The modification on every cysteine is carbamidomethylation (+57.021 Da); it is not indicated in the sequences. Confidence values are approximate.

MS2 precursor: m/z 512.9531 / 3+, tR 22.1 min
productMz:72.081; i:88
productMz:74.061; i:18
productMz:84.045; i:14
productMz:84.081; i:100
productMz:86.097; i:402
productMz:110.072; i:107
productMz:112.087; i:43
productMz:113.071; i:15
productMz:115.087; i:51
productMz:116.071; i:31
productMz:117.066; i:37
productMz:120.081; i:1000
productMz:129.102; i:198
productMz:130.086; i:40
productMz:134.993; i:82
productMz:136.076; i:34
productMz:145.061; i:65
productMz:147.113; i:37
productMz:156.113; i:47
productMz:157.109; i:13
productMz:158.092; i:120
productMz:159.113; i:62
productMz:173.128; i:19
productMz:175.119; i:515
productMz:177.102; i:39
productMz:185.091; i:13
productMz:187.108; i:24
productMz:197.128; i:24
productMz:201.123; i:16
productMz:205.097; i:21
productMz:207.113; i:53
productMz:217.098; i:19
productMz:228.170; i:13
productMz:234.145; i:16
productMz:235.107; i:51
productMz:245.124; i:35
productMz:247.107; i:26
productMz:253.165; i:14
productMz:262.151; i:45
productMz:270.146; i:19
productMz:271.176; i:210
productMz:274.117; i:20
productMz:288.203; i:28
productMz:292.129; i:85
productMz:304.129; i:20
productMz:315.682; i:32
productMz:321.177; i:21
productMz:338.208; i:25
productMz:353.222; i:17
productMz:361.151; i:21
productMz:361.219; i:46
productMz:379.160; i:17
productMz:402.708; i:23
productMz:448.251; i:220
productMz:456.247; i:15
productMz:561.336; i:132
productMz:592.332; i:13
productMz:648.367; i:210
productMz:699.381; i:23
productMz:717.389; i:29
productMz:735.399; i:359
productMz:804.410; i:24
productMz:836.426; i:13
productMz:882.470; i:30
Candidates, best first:
* [Formyl]-VLKQVHPDTGISSK 0.35
* another sequence or form 0.65
Peak annotations:
productMz:72.081; i:88; annotation:imm V
productMz:74.061; i:18; annotation:y1(2+)
productMz:84.045; i:14; annotation:imm Q-NH3
productMz:84.081; i:100; annotation:imm K-NH3
productMz:86.097; i:402; annotation:imm L/I
productMz:110.072; i:107; annotation:imm H
productMz:112.087; i:43; annotation:?
productMz:113.071; i:15; annotation:?
productMz:115.087; i:51; annotation:?
productMz:116.071; i:31; annotation:?
productMz:117.066; i:37; annotation:?
productMz:120.081; i:1000; annotation:?
productMz:129.102; i:198; annotation:y1-H2O
productMz:130.086; i:40; annotation:y1-NH3
productMz:134.993; i:82; annotation:?
productMz:136.076; i:34; annotation:?
productMz:145.061; i:65; annotation:?
productMz:147.113; i:37; annotation:y1
productMz:156.113; i:47; annotation:?
productMz:157.109; i:13; annotation:?
productMz:158.092; i:120; annotation:?
productMz:159.113; i:62; annotation:?
productMz:173.128; i:19; annotation:?
productMz:175.119; i:515; annotation:?
productMz:177.102; i:39; annotation:?
productMz:185.091; i:13; annotation:?
productMz:187.108; i:24; annotation:?
productMz:197.128; i:24; annotation:?
productMz:201.123; i:16; annotation:?
productMz:205.097; i:21; annotation:?
productMz:207.113; i:53; annotation:?
productMz:217.098; i:19; annotation:?
productMz:228.170; i:13; annotation:?
productMz:234.145; i:16; annotation:y2
productMz:235.107; i:51; annotation:?
productMz:245.124; i:35; annotation:?
productMz:247.107; i:26; annotation:?
productMz:253.165; i:14; annotation:?
productMz:262.151; i:45; annotation:?
productMz:270.146; i:19; annotation:?
productMz:271.176; i:210; annotation:?
productMz:274.117; i:20; annotation:?
productMz:288.203; i:28; annotation:?
productMz:292.129; i:85; annotation:?
productMz:304.129; i:20; annotation:?
productMz:315.682; i:32; annotation:?
productMz:321.177; i:21; annotation:y3
productMz:338.208; i:25; annotation:?
productMz:353.222; i:17; annotation:?
productMz:361.151; i:21; annotation:?
productMz:361.219; i:46; annotation:?
productMz:379.160; i:17; annotation:?
productMz:402.708; i:23; annotation:y8(2+)
productMz:448.251; i:220; annotation:?
productMz:456.247; i:15; annotation:?
productMz:561.336; i:132; annotation:?
productMz:592.332; i:13; annotation:y6
productMz:648.367; i:210; annotation:?
productMz:699.381; i:23; annotation:?
productMz:717.389; i:29; annotation:?
productMz:735.399; i:359; annotation:?
productMz:804.410; i:24; annotation:y8
productMz:836.426; i:13; annotation:?
productMz:882.470; i:30; annotation:?

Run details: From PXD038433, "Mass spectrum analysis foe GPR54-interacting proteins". Sample species: Mus musculus. Sample details: strain: RAW264.7; material: macrophage cell line whole-cell lysate; time: 20 minutes; extract: anti-Gpr54 immunoprecipitation, on-bead tryptic digest. The digesting enzyme was trypsin. The fragmentation method was HCD, and the measurements were made on Q Exactive.